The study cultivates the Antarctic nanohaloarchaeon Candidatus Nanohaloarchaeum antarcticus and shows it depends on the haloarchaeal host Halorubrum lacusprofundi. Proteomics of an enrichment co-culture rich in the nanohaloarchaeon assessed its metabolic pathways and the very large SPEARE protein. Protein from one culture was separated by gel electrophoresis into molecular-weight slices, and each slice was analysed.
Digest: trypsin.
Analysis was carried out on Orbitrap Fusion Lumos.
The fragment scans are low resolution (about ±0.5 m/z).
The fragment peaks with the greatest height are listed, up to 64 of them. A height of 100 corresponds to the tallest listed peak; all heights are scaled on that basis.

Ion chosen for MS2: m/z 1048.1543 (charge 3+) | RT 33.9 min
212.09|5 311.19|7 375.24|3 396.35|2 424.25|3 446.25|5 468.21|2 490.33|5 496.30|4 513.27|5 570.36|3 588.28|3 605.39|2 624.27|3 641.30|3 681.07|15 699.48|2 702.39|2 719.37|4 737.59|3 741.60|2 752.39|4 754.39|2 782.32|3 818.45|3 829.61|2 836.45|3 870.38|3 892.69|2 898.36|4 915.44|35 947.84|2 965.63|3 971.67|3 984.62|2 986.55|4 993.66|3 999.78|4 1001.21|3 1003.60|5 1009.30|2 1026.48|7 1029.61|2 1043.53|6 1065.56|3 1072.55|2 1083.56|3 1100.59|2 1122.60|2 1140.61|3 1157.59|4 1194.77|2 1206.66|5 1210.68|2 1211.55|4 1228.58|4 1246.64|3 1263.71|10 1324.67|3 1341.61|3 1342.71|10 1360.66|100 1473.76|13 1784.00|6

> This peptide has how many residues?
The peptide has 30 residues.

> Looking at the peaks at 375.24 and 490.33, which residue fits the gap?
The gap amounts to 115.09; the matching residue is aspartate (D) at residue mass 115.03.

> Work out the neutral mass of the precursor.
Result 3141.441 Da; calc: (m/z − 1.00728) × 3.

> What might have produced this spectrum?
GQNNVQGTSDVGAMPNVLPGYQPVNDDEAR
Match confidence: high, 98%

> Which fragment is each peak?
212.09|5[?] 311.19|7[?] 375.24|3[y(3)] 396.35|2[?] 424.25|3[?] 446.25|5[?] 468.21|2[?] 490.33|5[y(4)] 496.30|4[b(5)-NH3] 513.27|5[b(5)] 570.36|3[?] 588.28|3[y(5)-NH3] 605.39|2[y(5)] 624.27|3[b(6)-NH3] 641.30|3[b(6)] 681.07|15[y(12) 2+] 699.48|2[?] 702.39|2[y(6)-NH3] 719.37|4[y(6)] 737.59|3[y(13) 2+] 741.60|2[?] 752.39|4[?] 754.39|2[?] 782.32|3[b(8)-NH3] 818.45|3[y(7)] 829.61|2[?] 836.45|3[?] 870.38|3[?] 892.69|2[y(16) 2+] 898.36|4[?] 915.44|35[y(8)] 947.84|2[?] 965.63|3[?] 971.67|3[?] 984.62|2[?] 986.55|4[?] 993.66|3[y(18) 2+] 999.78|4[?] 1001.21|3[?] 1003.60|5[?] 1009.30|2[?] 1026.48|7[y(9)-NH3] 1029.61|2[?] 1043.53|6[y(9)] 1065.56|3[?] 1072.55|2[a(11)] 1083.56|3[b(11)-NH3] 1100.59|2[b(11)] 1122.60|2[?] 1140.61|3[b(12)-NH3] 1157.59|4[b(12)] 1194.77|2[?] 1206.66|5[y(10)] 1210.68|2[b(13)-H2O] 1211.55|4[b(13)-NH3] 1228.58|4[b(13)] 1246.64|3[y(11)-NH3] 1263.71|10[y(11)] 1324.67|3[?] 1341.61|3[b(14)-H2O] 1342.71|10[y(12)-H2O or b(14)-NH3] 1360.66|100[y(12)] 1473.76|13[y(13)] 1784.00|6[y(16)]

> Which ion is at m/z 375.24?
m/z: 375.24 | Ion: y(3) | Description: the last 3 residues (EAR), charge 1+